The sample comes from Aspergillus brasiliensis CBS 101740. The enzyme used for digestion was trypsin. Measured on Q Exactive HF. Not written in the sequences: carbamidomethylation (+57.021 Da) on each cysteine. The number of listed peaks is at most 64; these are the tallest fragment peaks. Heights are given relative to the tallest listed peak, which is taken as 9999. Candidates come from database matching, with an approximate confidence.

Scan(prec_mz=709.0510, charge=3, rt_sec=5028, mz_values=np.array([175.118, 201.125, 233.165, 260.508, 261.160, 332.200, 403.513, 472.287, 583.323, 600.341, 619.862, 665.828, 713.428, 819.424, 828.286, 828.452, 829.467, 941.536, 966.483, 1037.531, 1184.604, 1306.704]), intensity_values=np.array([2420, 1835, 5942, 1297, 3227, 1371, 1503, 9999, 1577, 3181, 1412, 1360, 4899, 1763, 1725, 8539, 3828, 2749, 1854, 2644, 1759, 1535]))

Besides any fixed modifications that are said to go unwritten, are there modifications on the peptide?
No.

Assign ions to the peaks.
175.118: y1, 472.287: y4, 600.341: y5, 713.428: y6, 828.452: y7, 941.536: y8, 1306.704: y11, 261.160: b2, 819.424: b7, 966.483: b8, 1037.531: b9, 1184.604: b10, 583.323: y5-NH3, 233.165: a2

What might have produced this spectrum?
1) LFESDKVFAFLDIQPLSR (very high, 99%)